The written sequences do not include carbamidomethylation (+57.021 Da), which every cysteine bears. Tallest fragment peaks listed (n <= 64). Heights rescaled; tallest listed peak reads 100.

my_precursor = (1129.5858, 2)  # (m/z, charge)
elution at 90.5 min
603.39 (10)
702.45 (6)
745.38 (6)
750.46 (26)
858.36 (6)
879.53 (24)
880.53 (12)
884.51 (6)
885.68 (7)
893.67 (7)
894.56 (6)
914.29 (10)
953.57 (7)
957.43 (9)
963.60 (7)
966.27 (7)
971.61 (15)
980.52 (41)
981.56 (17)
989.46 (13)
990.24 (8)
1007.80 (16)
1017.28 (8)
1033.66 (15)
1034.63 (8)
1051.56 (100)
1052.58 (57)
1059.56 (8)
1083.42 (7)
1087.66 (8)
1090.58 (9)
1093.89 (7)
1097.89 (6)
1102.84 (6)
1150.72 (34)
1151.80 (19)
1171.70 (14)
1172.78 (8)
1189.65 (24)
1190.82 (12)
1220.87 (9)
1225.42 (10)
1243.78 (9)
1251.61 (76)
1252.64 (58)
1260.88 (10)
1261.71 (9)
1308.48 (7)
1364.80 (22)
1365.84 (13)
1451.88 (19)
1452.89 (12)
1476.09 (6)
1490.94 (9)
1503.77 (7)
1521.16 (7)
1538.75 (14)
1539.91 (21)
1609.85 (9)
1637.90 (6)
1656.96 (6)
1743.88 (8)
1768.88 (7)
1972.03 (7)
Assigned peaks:
603.39  y_5
750.46  y_6
879.53  y_7
980.52  y_8
1051.56  y_9
1150.72  y_10
1251.61  y_11
1364.80  y_12
1451.88  y_13
1538.75  y_14
1609.85  y_15
884.51  y_17++
966.27  y_18++
894.56  b_9
963.60  y_8-NH3
1033.66  y_9-H2O
702.45  b_7-H2O
1090.58  b_11-H2O
1189.65  b_12-H2O
1260.88  b_13-H2O
1490.94  b_15-H2O
1637.90  b_16-H2O
1007.80  y_19-H2O++ or b_10
880.53  y_7 iso1
981.56  y_8 iso1
1052.58  y_9 iso1
1151.80  y_10 iso1
1190.82  b_12-H2O iso1
1252.64  y_11 iso1
1261.71  b_13-H2O iso1
1365.84  y_12 iso1
1452.89  y_13 iso1
Best hit: IITYGTASSITVATEFSNNLR
Chance of being right: 0.99
Calculated monoisotopic mass: 2257.1590 Da; Intensity explained: 72%; Bonds covered: 13 of 20; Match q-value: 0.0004; Species: Mesomycoplasma hyopneumoniae; Neutral mass: 2257.157 Da; Stretches of unproven order: I1-T3, G5-T6, S17-R21

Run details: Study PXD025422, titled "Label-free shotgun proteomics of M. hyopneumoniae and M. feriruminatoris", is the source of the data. The study covers Mesomycoplasma hyopneumoniae 232 and Mycoplasma feriruminatoris. Conditions of this sample: strain: 232; material: cells; medium: Hayflick medium without glucose with 0.5% sodium pyruvate; time: 48 h growth. Peptides were produced with trypsin as the protease. The peptide ions were fragmented by CID; the mass spectrometer was LTQ Orbitrap Velos. Fragment tolerance: 0.5 m/z.